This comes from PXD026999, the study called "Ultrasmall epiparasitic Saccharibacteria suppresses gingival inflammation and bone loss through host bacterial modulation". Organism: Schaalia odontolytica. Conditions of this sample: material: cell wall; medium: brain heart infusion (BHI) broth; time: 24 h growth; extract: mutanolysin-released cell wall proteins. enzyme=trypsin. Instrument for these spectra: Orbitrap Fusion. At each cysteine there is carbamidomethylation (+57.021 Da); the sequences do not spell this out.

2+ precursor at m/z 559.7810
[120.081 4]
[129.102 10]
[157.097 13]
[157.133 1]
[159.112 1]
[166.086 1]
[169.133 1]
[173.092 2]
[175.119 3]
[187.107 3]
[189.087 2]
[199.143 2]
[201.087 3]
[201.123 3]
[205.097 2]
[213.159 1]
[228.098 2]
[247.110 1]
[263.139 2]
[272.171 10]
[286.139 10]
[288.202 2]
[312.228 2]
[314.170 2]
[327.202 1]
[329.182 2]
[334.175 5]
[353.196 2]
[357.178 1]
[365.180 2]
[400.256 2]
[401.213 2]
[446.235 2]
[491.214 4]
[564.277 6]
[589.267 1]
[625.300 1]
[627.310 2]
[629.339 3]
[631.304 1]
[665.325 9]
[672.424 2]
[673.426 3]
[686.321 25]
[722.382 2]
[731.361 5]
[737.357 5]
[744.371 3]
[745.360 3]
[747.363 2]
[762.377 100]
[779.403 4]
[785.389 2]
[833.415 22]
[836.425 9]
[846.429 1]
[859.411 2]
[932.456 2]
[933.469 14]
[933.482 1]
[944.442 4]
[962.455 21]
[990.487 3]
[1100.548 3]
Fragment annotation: 762.377 [y6]; 833.415 [y7]; 962.455 [y8]; 157.097 [b2]; 129.102 [a2]; 286.139 [b3]; 272.171 [y2]; 665.325 [y5]; 564.277 [y4]; 491.214 [int. PTYE]; 944.442 [b9]; 744.371 [y6-H2O]; 201.087 [int. EA]; 175.119 [y1]; 329.182 [a4]; 401.213 [y3]; 173.092 [int. EA-CO]; 357.178 [b4]
Proposed sequence: GVEAPTYEPR (0.99)
Modified residues: none
Molecular formula: C49H75N13O17
Theoretical neutral mass: 1117.5404 Da
Precursor error: +6.3 ppm
Intensity explained: 61%
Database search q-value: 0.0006
Protein match: Cysteine--tRNA ligase (cysS, A0A0V8RZS3)
Location: 104-113
Organism: Schaalia odontolytica
Cleavage: one end was not made by the enzyme
Stretches of unproven order: G1-V2